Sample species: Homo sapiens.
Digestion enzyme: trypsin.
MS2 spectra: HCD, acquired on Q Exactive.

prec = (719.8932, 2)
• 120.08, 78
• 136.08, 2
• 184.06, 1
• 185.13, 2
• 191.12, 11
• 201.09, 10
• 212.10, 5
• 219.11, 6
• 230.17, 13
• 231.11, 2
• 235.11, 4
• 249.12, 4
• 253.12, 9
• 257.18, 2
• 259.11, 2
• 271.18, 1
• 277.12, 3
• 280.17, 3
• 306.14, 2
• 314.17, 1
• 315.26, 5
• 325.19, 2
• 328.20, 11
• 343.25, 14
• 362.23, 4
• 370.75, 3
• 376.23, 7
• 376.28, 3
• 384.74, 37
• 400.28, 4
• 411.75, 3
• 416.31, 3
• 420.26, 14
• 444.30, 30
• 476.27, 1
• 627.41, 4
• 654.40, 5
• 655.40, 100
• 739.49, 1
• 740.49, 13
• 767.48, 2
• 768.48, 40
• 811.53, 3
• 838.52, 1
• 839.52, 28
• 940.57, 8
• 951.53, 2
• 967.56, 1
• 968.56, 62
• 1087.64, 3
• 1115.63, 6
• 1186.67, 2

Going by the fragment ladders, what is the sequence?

The precursor ion (m/z 719.8932, charge 2+) has a neutral mass of 1437.772 Da.

b series, reading in from the N-terminus, initial value a proton (1.007):
b1 343.25: +342.24 = L/I with the terminal +229.16
b2 444.30: +101.05 = T
b4 655.40: +211.10 = a gap consistent with N + P
b5 768.48: +113.08 = L/I
b6 839.52: +71.04 = A
b7 968.56: +129.04 = E
b8 1115.63: +147.07 = F
b9 1186.67: +71.04 = A
Interval from the last b ion to the full peptide (MH+ less H2O): 234.10 = a gap consistent with A + Y, or F + S, or H + P

Result: [+229.1629]-LT<211.10>LAEFA<234.10>, incomplete where a mass is shown. L stands for leucine or isoleucine, which have the same mass.

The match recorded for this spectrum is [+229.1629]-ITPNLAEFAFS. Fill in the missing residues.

Gap 211.10 -> PN (211.096)
Gap 234.10 -> FS (234.100)
Peptide mass: 1437.771 Da (calculated).

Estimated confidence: high, 99%
Identified fragments:
* 253.12 = y2
* 343.25 = b1
* 444.30 = b2
* 655.40 = b4
* 768.48 = b5
* 839.52 = b6
* 968.56 = b7
* 1115.63 = b8
* 1186.67 = b9
* 235.11 = y2-H2O
* 306.14 = y3-H2O
* 951.53 = b7-NH3
* 315.26 = a1
* 416.31 = a2
* 627.41 = a4
* 740.49 = a5
* 811.53 = a6
* 940.57 = a7
* 1087.64 = a8
* 185.13 = int. LA
* 191.12 = int. FA-CO
* 201.09 = int. AE
* 212.10 = int. PN
* 219.11 = int. FA
* 249.12 = int. EF-CO
* 259.11 = int. EF-H2O
* 277.12 = int. EF
* 314.17 = int. LAE
* 325.19 = int. PNL
* 120.08 = immonium F
* 230.17 = cleaved tag